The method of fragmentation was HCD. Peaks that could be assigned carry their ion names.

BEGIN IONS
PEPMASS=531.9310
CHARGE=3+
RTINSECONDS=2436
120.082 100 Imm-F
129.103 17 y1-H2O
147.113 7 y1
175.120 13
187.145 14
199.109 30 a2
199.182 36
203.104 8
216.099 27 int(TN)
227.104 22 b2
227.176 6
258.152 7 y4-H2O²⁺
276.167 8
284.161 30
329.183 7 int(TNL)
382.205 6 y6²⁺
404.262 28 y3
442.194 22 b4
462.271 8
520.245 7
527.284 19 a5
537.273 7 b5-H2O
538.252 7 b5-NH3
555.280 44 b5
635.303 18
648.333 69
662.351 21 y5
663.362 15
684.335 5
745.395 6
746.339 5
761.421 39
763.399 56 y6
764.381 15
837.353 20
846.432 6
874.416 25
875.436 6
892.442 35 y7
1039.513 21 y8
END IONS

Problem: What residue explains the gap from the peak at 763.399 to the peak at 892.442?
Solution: The step is 129.043; glutamate (E) has residue mass 129.043 and matches it.

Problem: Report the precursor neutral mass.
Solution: Computed: 1592.771 Da. Method: (m/z − 1.00728) × 3.

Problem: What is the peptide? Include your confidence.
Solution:
1. PETNLFETEETRK, very high, 99%

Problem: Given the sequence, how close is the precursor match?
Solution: The calculated m/z comes out at 531.9300, for an error of +1.9 ppm.

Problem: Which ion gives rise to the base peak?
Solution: m/z 120.082 is labelled Imm-F, which refers to the immonium ion of phenylalanine.

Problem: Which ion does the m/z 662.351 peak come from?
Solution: m/z 662.351, ion y5, the last 5 residues (EETRK), charge 1+.